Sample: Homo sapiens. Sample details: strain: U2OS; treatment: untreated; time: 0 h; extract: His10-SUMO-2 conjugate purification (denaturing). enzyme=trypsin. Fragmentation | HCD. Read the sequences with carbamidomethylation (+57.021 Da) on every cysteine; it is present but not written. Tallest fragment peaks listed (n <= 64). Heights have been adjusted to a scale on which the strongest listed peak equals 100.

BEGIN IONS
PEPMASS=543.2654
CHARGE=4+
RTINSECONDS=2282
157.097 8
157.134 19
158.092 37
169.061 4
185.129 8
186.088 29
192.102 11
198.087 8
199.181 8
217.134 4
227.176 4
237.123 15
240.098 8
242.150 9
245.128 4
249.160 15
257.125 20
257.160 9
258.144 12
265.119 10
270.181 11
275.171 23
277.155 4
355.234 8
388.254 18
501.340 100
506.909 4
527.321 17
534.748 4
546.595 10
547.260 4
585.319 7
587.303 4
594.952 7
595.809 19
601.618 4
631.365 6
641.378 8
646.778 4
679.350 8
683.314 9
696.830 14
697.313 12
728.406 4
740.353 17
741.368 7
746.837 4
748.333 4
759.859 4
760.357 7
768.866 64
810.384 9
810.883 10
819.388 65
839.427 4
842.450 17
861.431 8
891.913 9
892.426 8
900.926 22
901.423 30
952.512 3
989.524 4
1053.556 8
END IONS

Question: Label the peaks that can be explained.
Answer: 157.13 internal-AL-CO, 158.09 a2, 169.06 b2-NH3, 185.13 internal-AL, 186.09 b2, 237.12 internal-YT-CO, 240.10 b3-NH3, 249.16 internal-LY-CO, 257.13 b3, 265.12 internal-YT, 277.16 internal-LY, 546.60 y14^3, 587.30 y9-NH3^2, 595.81 y9^2, 683.31 y5, 696.83 y11^2, 740.35 y12^2, 759.86 y13-H2O^2, 760.36 b8-H2O, 768.87 y13^2, 810.38 y14-H2O^2, 810.88 y14-NH3^2, 819.39 y14^2, 839.43 y6, 891.91 y15-H2O^2, 900.93 y15^2, 901.42 y15^2 M+1, 952.51 y7, 1053.56 y8

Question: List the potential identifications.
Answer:
#1 NAALYTGSSDHTIRCYNVK (confidence 99%)

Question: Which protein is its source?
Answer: Zinc finger protein 106 (ZNF106, Q9H2Y7), residues 1586 to 1604.

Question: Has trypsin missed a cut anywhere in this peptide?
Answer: The enzyme failed to cut after R14, giving a count of 1.

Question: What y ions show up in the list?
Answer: y5, y6, y7, y8, y9, y11, y12, y13, y14 and y15.

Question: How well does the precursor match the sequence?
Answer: Calculated m/z: 543.2641; error: +2.4 ppm.